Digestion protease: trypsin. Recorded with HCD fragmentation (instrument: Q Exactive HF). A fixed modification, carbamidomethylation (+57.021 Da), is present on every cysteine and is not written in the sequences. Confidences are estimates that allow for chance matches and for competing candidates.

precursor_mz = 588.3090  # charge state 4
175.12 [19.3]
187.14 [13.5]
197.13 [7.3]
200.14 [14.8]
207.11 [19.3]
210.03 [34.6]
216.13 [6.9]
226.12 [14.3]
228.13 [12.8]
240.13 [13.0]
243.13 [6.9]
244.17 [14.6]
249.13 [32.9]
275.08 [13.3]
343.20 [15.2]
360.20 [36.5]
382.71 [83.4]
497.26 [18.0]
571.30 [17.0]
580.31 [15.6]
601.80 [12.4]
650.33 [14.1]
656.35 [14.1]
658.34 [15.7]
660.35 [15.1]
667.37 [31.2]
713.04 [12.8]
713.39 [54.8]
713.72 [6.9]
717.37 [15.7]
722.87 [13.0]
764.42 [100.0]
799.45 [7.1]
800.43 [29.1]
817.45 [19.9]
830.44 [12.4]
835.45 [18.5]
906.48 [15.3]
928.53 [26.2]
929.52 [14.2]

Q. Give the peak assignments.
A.
175.12,y1 +R
360.20,y3 +GQ
497.26,y4 +H
249.13,y4++
667.37,y6 +GI
764.42,y7 +P
382.71,y7++
906.48,y9 +AA
713.39,b7
800.43,b8 +S
928.53,b9 +K
601.80,b11++ +CN
658.34,b12++ +I
722.87,b13++ +E
650.33,y6-NH3
226.12,b3-H2O
216.13,a3
200.14,NI-CO internal
228.13,NI internal
240.13,AAP internal
243.13,IE internal
275.08,CN internal

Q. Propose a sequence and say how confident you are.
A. SGVRAIESKCNIEAAPGIHGQR (near certain)

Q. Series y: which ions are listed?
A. y1, y3, y4, y6, y7 and y9.

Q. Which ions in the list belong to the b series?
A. b7, b8, b9, b11, b12 and b13.